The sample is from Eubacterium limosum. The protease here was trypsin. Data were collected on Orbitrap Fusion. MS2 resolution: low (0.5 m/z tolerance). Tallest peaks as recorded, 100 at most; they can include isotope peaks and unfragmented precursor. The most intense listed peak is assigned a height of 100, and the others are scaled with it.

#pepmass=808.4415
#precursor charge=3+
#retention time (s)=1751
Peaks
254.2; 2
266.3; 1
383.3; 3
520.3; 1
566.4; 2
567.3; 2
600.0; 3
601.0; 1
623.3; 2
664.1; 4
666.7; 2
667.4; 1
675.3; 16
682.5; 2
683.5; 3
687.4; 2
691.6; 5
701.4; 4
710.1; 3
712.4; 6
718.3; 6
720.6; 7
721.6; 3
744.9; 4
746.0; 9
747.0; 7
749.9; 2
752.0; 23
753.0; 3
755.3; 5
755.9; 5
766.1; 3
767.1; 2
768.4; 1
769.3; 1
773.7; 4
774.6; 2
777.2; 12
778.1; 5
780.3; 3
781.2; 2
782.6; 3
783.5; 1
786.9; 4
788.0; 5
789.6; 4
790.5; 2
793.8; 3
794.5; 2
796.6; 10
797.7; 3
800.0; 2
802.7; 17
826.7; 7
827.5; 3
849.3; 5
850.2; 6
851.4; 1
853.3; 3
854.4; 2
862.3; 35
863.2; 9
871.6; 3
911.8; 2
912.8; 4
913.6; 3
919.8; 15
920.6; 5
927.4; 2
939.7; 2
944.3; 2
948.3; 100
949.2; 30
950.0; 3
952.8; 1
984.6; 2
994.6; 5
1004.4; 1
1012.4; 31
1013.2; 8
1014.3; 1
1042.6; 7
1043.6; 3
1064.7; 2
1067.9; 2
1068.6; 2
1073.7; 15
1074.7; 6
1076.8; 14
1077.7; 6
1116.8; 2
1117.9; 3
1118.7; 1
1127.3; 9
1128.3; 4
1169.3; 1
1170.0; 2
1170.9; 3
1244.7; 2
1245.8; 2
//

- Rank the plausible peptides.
  GLTEKGDAVLIQRPVYYPFTR
Estimated confidence: very high, 99%

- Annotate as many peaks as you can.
  254.2 b3-H2O, 383.3 b4-H2O, 664.1 y10^2, 675.3 y17^3, 691.6 b13^2, 701.4 b7, 720.6 y11^2, 746.0 y19-H2O^3, 752.0 y19^3, 777.2 y12^2, 802.7 prec-H2O^3, 862.3 y14^2, 919.8 y15^2, 948.3 y16^2, 1012.4 y17^2, 1042.6 y8, 1043.6 y8 13C, 1076.8 y18^2, 1127.3 y19^2

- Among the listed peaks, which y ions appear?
  y8, y10, y11, y12, y14, y15, y16, y17, y18 and y19.

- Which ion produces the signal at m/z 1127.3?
  The m/z 1127.3 peak is y19^2, meaning the last 19 residues (TEKGDAVLIQRPVYYPFTR), charge 2+.

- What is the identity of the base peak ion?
  m/z 948.3 represents y16^2, namely the last 16 residues (GDAVLIQRPVYYPFTR), charge 2+.